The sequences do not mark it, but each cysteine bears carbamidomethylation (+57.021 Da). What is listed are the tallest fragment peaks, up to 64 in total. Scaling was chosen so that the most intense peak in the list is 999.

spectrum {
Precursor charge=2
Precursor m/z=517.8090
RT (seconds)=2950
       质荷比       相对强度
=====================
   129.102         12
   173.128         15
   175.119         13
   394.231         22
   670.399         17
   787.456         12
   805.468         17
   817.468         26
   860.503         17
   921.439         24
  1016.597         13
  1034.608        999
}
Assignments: 1034.61 -> parent+, 817.47 -> y7-NH3+, 860.50 -> b8+, 670.40 -> y6-NH3+, 173.13 -> a2+, 175.12 -> y1+
Ranking:
1) SLFSGRLVR (0.60)
Precursor neutral mass: 1033.603 Da

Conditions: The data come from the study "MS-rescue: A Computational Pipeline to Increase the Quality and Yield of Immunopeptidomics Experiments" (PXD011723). Source species: Homo sapiens. Immunopeptidomics of the Jurkat T-cell leukemia line, in which HLA class I peptides were isolated after cell lysis with different detergents at concentrations above or below their critical micelle concentration. The data serve to test a computational pipeline that refines peptide-spectrum assignment using the HLA allele binding specificities of the cell line. Digestion: none; peptides measured without protease treatment. The data come from Orbitrap Fusion Lumos.